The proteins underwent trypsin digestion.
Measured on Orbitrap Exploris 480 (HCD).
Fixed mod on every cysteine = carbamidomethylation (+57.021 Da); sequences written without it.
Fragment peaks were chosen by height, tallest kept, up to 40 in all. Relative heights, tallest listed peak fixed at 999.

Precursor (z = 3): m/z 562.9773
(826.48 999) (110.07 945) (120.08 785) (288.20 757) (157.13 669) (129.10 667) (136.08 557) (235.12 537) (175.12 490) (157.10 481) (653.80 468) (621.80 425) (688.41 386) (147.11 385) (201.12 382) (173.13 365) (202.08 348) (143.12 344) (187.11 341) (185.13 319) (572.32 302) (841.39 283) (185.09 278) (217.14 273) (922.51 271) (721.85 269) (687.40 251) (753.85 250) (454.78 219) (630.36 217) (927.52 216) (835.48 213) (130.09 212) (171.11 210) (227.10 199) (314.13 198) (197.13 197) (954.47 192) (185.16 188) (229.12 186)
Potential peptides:
1. SPEVIPHTPVVQDLR	almost certain, 99%
Formula: C75H123N21O23
Mass error: +0.0 ppm
Backbone bonds with an ion: 7 of 14
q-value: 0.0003
Order not fixed by the main ion series: S1-P2, V4-H7, P9-V10, V11-D13
Peak labels:
- 826.48: y7
- 110.07: imm(H)
- 288.20: y2
- 175.12: y1
- 157.10: a2
- 572.32: y10-H2O++
- 185.09: b2
- 687.40: y12++
- 630.36: y5
- 927.52: y8
- 314.13: b3